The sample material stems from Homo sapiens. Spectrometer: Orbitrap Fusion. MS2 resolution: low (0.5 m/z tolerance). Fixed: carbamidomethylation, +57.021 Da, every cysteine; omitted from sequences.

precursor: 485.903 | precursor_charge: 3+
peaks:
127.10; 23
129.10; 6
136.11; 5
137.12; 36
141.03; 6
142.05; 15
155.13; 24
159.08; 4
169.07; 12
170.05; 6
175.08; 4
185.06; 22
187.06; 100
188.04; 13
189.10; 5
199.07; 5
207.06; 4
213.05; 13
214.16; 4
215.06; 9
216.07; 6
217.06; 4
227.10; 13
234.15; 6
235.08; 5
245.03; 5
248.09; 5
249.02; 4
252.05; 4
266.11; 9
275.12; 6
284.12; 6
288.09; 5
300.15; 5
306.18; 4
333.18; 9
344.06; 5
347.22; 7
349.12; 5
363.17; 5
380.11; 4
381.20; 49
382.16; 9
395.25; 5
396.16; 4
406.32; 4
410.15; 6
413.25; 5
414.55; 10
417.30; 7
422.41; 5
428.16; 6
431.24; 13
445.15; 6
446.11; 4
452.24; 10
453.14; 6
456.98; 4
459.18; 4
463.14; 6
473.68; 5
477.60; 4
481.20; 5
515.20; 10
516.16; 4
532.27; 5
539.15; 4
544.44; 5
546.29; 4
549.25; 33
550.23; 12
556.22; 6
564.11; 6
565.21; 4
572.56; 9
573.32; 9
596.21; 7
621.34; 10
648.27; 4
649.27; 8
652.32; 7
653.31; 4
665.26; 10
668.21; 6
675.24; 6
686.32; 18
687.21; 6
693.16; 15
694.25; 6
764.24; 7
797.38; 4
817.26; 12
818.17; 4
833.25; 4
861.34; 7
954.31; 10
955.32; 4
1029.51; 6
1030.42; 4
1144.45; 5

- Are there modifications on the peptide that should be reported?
  Reportable modification: yes; a heavy SILAC label on K13.

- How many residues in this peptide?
  The peptide has 13 residues.

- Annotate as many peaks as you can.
  155.13: y_1 +K[+8.0142]
381.20: y_3 +PE
452.24: y_4 +A
227.10: y_4^2+
549.25: y_5 +P
686.32: y_6 +H
1029.51: y_9 +SQQ
515.20: y_9^2+
1144.45: y_10 +D
572.56: y_10^2+
621.34: y_11^2+ +P
414.55: y_11^3+
215.06: b_2 +DV
137.12: y_1-H2O
266.11: y_2-H2O
363.17: y_3-H2O
532.27: y_5-NH3
187.06: a_2
382.16: y_3 M+1
550.23: y_5 M+1
687.21: y_6 M+1
1030.42: y_9 M+1

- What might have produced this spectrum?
  #1 DVPDSQQHPAPEK[+8.0142] - very strong, 99%

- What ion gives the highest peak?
  The ion at m/z 187.06 is a_2, corresponding to the first 2 residues (DV), charge 1+, minus CO.

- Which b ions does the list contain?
  b2.